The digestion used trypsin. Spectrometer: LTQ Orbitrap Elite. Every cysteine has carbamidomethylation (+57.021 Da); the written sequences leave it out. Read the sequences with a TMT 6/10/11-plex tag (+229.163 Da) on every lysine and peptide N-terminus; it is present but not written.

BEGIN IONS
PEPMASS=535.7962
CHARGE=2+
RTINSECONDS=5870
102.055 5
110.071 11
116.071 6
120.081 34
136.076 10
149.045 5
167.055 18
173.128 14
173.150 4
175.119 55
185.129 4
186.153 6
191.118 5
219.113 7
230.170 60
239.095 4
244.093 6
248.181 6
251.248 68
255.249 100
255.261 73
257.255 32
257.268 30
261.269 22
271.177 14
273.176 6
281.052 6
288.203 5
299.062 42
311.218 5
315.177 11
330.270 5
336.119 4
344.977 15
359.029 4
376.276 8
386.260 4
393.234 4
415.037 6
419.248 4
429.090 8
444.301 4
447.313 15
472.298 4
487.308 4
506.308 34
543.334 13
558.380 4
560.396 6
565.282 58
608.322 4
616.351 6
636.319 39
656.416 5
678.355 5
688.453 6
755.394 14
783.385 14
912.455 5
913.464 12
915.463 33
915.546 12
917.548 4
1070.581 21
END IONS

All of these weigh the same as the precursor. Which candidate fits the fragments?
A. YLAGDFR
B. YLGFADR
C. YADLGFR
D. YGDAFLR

The peptide is YGDAFLR (D). Matched b and y ion counts: 5 for A, 5 for B, 3 for C and 8 for D.

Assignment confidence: 0.90
Assignments: 120.081: immonium F; 136.076: immonium Y; 175.119: y1+; 230.170: tag ion; 244.093: int. GDA; 271.177: y2-NH3+; 288.203: y2+; 393.234: b1+; 506.308: y4+; 565.282: b3+; 608.322: a4+; 636.319: b4+; 678.355: y6+; 755.394: a5+; 783.385: b5+; 1070.581: precursor+